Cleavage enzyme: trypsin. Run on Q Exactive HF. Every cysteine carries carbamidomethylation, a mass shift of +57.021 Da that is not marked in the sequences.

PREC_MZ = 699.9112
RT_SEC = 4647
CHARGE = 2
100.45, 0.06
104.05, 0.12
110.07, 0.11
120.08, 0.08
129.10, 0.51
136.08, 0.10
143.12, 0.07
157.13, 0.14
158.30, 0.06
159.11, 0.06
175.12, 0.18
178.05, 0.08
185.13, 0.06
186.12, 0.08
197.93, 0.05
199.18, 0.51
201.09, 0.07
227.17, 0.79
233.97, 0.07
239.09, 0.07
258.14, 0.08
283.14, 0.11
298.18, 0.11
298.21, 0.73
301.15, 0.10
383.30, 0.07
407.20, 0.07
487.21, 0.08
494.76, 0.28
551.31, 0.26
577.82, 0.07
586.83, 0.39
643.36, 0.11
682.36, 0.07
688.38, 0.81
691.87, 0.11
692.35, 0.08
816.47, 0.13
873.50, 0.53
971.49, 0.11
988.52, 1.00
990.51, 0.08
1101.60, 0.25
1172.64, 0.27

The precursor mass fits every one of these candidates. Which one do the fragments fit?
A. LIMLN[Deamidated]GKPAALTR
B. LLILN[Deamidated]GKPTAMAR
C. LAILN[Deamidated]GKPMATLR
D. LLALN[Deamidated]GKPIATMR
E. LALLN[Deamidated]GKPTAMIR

Pick D, LLALN[Deamidated]GKPIATMR.

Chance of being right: 99%
Peak annotations: 175.12 (y1 +R) | 407.20 (y3 +TM) | 688.38 (y6 +PIA) | 816.47 (y7 +K) | 873.50 (y8 +G) | 988.52 (y9 +N[Deamidated]) | 494.76 (y9++) | 1101.60 (y10 +L) | 551.31 (y10++) | 1172.64 (y11 +A) | 586.83 (y11++) | 643.36 (y12++ +L) | 227.17 (b2 +LL) | 298.21 (b3 +A) | 971.49 (y9-NH3) | 577.82 (y11-H2O++) | 199.18 (a2) | 157.13 (LA-CO internal) | 185.13 (LA internal) | 186.12 (GK internal) | 301.15 (N[Deamidated]GK internal) | 104.05 (M immonium)